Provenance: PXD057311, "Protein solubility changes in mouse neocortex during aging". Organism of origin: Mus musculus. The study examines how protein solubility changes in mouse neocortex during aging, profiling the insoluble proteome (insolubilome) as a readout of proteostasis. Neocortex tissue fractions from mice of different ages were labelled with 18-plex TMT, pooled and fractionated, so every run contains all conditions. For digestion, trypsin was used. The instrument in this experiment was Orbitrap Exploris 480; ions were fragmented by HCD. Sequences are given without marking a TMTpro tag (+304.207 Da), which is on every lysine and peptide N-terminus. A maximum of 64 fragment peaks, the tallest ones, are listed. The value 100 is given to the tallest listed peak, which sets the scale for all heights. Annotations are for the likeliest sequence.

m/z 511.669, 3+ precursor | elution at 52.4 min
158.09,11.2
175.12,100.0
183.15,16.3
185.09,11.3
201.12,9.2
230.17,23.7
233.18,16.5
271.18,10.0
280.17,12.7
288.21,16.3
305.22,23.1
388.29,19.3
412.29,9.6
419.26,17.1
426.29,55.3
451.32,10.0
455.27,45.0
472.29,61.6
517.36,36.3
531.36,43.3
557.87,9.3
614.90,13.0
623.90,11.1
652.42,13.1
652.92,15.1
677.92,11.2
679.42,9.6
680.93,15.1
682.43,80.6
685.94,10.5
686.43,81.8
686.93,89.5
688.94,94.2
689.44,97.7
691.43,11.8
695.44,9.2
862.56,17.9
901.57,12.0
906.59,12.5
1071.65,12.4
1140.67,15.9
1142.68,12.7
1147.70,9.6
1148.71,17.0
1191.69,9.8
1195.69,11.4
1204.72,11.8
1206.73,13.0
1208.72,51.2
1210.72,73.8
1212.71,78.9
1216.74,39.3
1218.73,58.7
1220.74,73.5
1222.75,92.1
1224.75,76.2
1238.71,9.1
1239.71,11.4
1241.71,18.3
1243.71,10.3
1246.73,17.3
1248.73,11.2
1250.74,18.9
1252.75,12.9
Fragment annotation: 175.12 = y1 +R; 288.21 = y2 +L; 472.29 = y4 +PS; 682.43 = y6 +PI; 557.87 = y7++ +K; 419.26 = b1 +N; 426.29 = b2++ +K; 531.36 = b4++ +PI; 158.09 = y1-NH3; 271.18 = y2-NH3; 455.27 = y4-NH3; 305.22 = cleaved tag
Top hit: NKPIPSLR
Estimated confidence: very high
Mods: only the fixed ones
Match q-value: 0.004
Measured neutral mass: 1531.985 Da